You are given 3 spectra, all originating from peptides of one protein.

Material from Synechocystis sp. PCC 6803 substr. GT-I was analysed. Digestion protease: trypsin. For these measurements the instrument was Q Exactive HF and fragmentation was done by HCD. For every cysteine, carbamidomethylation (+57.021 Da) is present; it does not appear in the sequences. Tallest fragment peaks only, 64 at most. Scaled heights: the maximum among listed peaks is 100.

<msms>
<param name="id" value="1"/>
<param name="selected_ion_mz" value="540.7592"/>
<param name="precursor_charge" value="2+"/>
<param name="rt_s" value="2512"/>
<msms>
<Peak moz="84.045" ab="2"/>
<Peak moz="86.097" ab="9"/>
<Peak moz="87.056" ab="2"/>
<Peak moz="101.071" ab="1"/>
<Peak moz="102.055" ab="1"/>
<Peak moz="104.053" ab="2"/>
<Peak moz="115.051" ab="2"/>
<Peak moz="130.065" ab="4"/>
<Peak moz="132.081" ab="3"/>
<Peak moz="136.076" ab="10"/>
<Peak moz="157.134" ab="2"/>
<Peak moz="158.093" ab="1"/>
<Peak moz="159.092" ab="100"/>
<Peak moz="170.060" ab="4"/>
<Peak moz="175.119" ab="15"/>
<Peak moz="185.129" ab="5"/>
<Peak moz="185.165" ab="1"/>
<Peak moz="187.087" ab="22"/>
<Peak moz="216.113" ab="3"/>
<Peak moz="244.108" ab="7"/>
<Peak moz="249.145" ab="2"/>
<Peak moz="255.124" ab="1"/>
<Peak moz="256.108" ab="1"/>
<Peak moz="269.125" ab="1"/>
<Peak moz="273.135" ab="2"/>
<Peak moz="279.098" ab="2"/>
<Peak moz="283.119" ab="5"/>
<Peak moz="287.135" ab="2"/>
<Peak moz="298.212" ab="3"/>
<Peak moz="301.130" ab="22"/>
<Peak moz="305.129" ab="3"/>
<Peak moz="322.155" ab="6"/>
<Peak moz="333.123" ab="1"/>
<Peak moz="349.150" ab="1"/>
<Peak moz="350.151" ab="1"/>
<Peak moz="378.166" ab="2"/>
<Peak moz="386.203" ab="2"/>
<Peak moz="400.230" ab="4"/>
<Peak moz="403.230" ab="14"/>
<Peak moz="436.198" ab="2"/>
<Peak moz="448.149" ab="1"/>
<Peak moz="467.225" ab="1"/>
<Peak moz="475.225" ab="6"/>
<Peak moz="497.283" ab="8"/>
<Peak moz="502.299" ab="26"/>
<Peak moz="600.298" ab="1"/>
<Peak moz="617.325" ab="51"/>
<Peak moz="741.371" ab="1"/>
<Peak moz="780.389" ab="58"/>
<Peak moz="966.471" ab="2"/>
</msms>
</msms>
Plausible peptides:
* GGWYDVVER [99%]
Annotated peaks: 84.045 = immonium E-H2O, 87.056 = a2, 102.055 = immonium E, 115.051 = b2, 136.076 = immonium Y, 158.093 = y1-NH3, 159.092 = immonium W, 175.119 = y1, 216.113 = internal GW-CO, 244.108 = internal GW, 273.135 = a3, 279.098 = internal YD, 283.119 = b3-H2O, 287.135 = y2-NH3, 301.130 = b3, 322.155 = internal WY-CO, 350.151 = internal WY, 378.166 = internal YDV, 386.203 = y3-NH3, 403.230 = y3, 475.225 = y7-NH3++, 502.299 = y4, 600.298 = y5-NH3, 617.325 = y5, 780.389 = y6, 966.471 = y7

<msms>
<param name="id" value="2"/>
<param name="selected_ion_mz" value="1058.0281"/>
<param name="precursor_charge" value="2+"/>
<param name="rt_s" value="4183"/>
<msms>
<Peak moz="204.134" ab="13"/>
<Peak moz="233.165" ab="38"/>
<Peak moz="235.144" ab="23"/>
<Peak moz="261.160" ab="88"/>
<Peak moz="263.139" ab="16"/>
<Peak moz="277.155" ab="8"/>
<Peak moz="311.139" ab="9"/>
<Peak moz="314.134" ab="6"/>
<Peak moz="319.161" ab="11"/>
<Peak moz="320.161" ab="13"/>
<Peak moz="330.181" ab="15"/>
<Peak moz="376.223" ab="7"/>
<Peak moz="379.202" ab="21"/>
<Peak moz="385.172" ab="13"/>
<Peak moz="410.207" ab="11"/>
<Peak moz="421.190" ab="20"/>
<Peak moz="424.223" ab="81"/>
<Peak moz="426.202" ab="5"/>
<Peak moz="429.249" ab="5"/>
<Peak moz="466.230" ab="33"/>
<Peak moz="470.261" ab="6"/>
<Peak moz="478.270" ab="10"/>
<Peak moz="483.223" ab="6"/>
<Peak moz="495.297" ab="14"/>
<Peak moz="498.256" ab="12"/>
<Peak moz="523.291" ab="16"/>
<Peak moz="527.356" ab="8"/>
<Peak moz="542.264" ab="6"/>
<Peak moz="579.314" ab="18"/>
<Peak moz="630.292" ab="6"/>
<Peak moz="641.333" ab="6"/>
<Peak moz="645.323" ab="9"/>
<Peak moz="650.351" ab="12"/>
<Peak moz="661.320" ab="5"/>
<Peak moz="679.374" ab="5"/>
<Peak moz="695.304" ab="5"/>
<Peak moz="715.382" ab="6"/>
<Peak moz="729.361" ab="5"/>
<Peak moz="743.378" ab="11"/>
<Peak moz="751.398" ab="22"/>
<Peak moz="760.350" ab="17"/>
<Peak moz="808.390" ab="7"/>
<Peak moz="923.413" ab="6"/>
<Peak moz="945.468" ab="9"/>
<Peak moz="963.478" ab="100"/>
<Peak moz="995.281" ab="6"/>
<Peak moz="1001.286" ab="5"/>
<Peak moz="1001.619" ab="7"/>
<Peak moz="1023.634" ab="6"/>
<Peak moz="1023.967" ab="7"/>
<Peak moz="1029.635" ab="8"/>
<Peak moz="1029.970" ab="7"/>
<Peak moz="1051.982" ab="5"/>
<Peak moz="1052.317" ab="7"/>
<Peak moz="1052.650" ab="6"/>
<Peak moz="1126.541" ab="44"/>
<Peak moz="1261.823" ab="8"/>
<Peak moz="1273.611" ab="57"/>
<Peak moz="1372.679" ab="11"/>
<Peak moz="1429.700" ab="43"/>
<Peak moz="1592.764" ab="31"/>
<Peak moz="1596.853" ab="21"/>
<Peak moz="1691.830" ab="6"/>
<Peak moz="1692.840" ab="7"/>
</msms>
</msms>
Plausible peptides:
* FLYVYGVFYPDTAIFDGK [99%]
Annotated peaks: 204.134 = y2, 233.165 = a2, 235.144 = internal YV-CO, 261.160 = b2, 263.139 = internal YV, 277.155 = internal LY, 311.139 = internal FY, 314.134 = internal PDT, 319.161 = y3, 320.161 = internal VYG, 376.223 = internal LYV, 385.172 = internal PDTA, 410.207 = internal VFY, 424.223 = b3, 426.202 = internal YVY, 466.230 = y4, 483.223 = internal YVYG, 495.297 = a4, 498.256 = internal PDTAI, 523.291 = b4, 579.314 = y5, 645.323 = internal PDTAIF, 650.351 = y6, 715.382 = a6, 743.378 = b6, 751.398 = y7, 945.468 = y9-H2O, 963.478 = y9, 1126.541 = y10, 1273.611 = y11, 1372.679 = y12, 1429.700 = y13, 1592.764 = y14, 1691.830 = y15, 1692.840 = y15 isotope

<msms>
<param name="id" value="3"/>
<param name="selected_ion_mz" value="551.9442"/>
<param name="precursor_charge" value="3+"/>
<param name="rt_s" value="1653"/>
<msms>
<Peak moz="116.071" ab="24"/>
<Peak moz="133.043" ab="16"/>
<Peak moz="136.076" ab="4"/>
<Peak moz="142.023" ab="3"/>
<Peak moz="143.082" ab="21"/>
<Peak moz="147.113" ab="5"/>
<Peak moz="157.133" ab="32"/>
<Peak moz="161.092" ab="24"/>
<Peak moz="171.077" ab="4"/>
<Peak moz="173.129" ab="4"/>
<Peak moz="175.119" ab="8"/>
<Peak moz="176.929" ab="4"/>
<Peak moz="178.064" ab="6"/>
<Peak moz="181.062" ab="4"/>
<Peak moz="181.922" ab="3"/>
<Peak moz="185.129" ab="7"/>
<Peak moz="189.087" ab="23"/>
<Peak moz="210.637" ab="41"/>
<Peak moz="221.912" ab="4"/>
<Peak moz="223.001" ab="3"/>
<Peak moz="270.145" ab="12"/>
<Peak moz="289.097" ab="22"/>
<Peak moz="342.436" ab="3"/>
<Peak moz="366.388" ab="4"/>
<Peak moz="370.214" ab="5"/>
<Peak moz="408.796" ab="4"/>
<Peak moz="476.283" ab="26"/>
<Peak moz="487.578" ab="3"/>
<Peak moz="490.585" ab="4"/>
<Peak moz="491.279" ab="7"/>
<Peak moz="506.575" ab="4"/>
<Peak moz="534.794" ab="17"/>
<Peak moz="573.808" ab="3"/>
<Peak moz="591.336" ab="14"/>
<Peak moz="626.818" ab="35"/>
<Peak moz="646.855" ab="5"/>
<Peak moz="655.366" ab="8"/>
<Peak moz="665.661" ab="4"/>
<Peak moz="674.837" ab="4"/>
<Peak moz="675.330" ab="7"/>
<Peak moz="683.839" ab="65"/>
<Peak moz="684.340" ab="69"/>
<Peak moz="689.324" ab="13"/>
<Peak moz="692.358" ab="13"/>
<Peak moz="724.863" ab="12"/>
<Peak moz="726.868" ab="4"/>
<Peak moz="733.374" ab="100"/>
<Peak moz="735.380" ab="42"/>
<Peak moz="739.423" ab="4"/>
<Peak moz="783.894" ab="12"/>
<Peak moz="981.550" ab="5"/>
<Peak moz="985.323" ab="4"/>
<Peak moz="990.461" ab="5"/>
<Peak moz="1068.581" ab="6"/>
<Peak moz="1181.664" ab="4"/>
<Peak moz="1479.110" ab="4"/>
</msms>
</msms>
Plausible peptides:
* STVNFRQETDTISR [99%]
Annotated peaks: 161.092 = a2, 171.077 = b2-H2O, 175.119 = y1, 189.087 = b2, 270.145 = b3-H2O, 476.283 = y4, 626.818 = y10++, 674.837 = y11-H2O++, 675.330 = y6-NH3, 683.839 = y11++, 684.340 = y11++ isotope, 692.358 = y6, 724.863 = y12-NH3++, 733.374 = y12++, 783.894 = y13++

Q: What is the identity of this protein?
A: Slr1855 protein (slr1855, P73606).

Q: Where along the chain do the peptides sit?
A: FLYVYGVFYPDTAIFDGK (73-90), STVNFRQETDTISR (147-160), GGWYDVVER (416-424).

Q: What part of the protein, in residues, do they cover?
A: 41 of 607 residues covered (7%).